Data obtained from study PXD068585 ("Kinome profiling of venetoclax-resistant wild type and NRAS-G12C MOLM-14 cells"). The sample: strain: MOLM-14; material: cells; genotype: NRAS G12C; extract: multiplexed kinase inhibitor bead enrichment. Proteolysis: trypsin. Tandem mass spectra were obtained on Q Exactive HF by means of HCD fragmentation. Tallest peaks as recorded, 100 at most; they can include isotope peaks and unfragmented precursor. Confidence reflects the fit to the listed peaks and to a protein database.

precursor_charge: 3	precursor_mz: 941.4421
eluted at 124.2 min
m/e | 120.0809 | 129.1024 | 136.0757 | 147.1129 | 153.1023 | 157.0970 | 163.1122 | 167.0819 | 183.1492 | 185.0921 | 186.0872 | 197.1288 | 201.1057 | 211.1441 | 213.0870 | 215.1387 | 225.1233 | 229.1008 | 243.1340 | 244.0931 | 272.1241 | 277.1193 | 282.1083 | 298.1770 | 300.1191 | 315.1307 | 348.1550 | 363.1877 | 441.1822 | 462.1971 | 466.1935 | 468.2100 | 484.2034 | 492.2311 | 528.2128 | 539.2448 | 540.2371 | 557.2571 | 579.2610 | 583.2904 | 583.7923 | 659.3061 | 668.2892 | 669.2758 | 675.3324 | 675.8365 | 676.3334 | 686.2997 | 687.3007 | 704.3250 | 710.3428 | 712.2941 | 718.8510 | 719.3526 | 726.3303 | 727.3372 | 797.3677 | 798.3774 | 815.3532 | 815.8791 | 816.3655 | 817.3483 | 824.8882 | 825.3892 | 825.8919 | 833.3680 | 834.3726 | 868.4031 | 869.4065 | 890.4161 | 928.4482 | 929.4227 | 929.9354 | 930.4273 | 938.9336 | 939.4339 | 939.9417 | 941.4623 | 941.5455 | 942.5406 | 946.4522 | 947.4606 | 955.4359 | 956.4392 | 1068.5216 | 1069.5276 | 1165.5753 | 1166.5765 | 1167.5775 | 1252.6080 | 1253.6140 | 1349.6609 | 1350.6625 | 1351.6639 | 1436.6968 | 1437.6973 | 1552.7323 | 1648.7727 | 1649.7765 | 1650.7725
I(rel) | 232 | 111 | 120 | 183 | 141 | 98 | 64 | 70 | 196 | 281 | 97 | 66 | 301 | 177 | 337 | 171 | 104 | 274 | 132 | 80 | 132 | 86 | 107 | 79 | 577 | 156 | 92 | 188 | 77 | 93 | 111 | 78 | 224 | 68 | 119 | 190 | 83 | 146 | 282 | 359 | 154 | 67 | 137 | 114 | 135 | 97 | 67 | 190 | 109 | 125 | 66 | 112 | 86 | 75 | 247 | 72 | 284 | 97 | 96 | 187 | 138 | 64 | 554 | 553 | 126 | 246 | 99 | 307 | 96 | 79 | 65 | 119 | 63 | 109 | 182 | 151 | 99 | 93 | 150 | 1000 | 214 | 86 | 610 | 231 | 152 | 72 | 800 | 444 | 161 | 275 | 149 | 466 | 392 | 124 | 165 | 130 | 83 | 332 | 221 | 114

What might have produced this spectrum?
ELENAEFIPMPDSPSPLSAAFSESEK
Est. probability: 99%
Next best: none close

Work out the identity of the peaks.
120.0809 -> immonium F, 129.1024 -> y1-18, 147.1129 -> y1, 157.0970 -> int. SP-28, 167.0819 -> int. SP-18, 183.1492 -> int. IP-28, 185.0921 -> int. SP, 186.0872 -> int. NA, 201.1057 -> int. PM-28, 211.1441 -> int. IP, 213.0870 -> int. PD, 215.1387 -> a2, 225.1233 -> b2-18, 229.1008 -> int. PM, 243.1340 -> b2, 244.0931 -> int. EN, 272.1241 -> int. SPS, 277.1193 -> int. EF, 282.1083 -> int. PDS-18, 298.1770 -> int. SPL, 300.1191 -> int. PDS, 315.1307 -> int. ENA, 348.1550 -> int. AEF, 363.1877 -> y3, 441.1822 -> int. PMPD, 462.1971 -> int. NAEF, 468.2100 -> b4-18, 484.2034 -> int. PDSPS, 492.2311 -> y4, 528.2128 -> int. PMPDS, 539.2448 -> b5-18, 557.2571 -> b5, 579.2610 -> y5, 583.2904 -> y11^2, 583.7923 -> y11^2+i, 668.2892 -> b6-18, 669.2758 -> b6-17, 675.3324 -> y13^2, 675.8365 -> y13^2+i, 676.3334 -> y13^2+2i, 686.2997 -> b6, 687.3007 -> b6+i, 710.3428 -> y14-17^2, 718.8510 -> y14^2, 719.3526 -> y14^2+i, 726.3303 -> y6, 727.3372 -> y6+i, 797.3677 -> y7, 798.3774 -> y7+i, 815.3532 -> b7-18, 815.8791 -> y16-18^2, 824.8882 -> y16^2, 825.3892 -> y16^2+i, 825.8919 -> y16^2+2i, 833.3680 -> b7, 834.3726 -> b7+i, 868.4031 -> y8, 869.4065 -> y8+i, 890.4161 -> y17^2, 928.4482 -> b8-18, 929.4227 -> b8-17, 930.4273 -> b8-17+i, 938.9336 -> y18^2, 939.4339 -> y18^2+i, 939.9417 -> y18^2+2i, 946.4522 -> b8, 947.4606 -> b8+i, 955.4359 -> y9, 956.4392 -> y9+i, 1068.5216 -> y10, 1069.5276 -> y10+i, 1165.5753 -> y11, 1166.5765 -> y11+i, 1167.5775 -> y11+2i, 1252.6080 -> y12, 1253.6140 -> y12+i, 1349.6609 -> y13, 1350.6625 -> y13+i, 1351.6639 -> y13+2i, 1436.6968 -> y14, 1437.6973 -> y14+i, 1648.7727 -> y16, 1649.7765 -> y16+i, 1650.7725 -> y16+2i

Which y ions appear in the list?
y1, y3, y4, y5, y6, y7, y8, y9, y10, y11, y12, y13, y14, y16, y17 and y18.

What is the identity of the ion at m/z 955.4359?
The signal at m/z 955.4359 is annotated y9: the last 9 residues (SAAFSESEK), charge 1+.

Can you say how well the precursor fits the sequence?
Theoretical m/z 941.4407; mass error +1.4 ppm.

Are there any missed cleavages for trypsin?
The peptide contains none.